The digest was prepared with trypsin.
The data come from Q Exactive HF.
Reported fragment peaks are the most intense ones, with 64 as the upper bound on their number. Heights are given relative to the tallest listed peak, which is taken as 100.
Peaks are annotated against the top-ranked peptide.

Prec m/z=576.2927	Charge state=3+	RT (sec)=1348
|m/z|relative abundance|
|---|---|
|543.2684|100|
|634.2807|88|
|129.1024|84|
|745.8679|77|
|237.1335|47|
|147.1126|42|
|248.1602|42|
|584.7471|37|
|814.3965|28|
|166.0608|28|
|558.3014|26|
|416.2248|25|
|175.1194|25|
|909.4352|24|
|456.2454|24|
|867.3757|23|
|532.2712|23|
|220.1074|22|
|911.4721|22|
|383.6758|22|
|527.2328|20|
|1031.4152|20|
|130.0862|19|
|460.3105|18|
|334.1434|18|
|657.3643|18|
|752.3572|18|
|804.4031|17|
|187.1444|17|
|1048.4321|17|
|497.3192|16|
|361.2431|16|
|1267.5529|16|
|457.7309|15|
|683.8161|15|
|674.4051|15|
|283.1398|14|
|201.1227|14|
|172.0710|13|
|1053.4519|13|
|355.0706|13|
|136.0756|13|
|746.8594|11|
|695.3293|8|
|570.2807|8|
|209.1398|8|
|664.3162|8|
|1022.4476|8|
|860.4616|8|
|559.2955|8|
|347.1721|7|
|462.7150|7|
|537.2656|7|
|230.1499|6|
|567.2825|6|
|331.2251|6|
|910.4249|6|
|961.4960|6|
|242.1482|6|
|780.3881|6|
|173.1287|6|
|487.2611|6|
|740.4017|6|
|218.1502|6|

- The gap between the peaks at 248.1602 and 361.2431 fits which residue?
  The peaks are 113.0829 apart, matching leucine or isoleucine (L/I) with residue mass 113.0841.

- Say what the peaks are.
  y_1-18 129.10, y_1-17 130.09, y_1 147.11, a_2 209.14, y_2-18 230.15, b_2 237.13, y_2 248.16, y_3 361.24, b_6^2+ 383.68, y_4 460.31, b_8^2+ 462.72, b_9^2+ 527.23, y_14^3+ 543.27, prec-18^3+ 570.28, b_11^2+ 634.28, y_6 674.41, b_12^2+ 683.82, y_13^2+ 745.87, y_14^2+ 814.40, y_8 860.46, b_9 1053.45, b_11 1267.55

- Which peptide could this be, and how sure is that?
  VHEREDTGEVDVLTK - 99%